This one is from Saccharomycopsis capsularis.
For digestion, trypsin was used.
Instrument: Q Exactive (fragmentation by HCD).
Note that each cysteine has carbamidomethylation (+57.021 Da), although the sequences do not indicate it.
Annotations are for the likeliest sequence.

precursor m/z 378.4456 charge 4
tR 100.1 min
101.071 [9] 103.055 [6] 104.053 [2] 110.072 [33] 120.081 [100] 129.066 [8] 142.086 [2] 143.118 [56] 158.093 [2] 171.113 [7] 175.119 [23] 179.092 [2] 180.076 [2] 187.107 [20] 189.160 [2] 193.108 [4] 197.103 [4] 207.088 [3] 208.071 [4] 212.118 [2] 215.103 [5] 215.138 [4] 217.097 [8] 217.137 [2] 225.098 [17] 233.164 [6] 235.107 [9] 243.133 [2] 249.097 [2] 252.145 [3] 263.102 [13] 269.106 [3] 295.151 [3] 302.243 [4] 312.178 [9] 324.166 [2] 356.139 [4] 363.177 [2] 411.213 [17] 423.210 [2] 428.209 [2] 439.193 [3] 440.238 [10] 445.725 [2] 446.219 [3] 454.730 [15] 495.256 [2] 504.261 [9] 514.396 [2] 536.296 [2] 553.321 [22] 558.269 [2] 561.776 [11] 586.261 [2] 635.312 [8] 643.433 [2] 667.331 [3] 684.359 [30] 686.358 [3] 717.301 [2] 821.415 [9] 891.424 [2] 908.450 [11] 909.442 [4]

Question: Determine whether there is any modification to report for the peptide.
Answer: Nope.

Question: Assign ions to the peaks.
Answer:
immonium F	120.081
internal GI-CO	143.118
immonium H	110.072
y5	684.359
y1	175.119
y4	553.321
internal VS	187.107
y6++	411.213
internal SH	225.098
y7++	454.730
internal FD	263.102
y9++	561.776
y7	908.450
y3	440.238
a2	101.071
y2	312.178
y6	821.415
y8++	504.261
internal FD-CO	235.107
y10++	635.312
b2	129.066
internal GI	171.113
internal DV	215.103
internal SH-CO	197.103
internal SHM	356.139
internal HM	269.106
y5-NH3	667.331
internal SH-H2O	207.088
y2-NH3	295.151
internal DVSH	439.193
b12+++	446.219
internal VSH	324.166
y1-NH3	158.093
y3-NH3	423.210
y7-H2O++	445.725
y8-H2O++	495.256
immonium M	104.053
y4-NH3	536.296
y7-NH3	891.424

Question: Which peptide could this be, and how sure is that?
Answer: AGIFDVSHMLQHR
Assignment confidence: 99%

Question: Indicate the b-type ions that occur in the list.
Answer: b2 and b12.

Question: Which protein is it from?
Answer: Aminomethyltransferase (DASC09_028200, A0AAV5QMD1, Saccharomycopsis crataegensis), residues 48 to 60.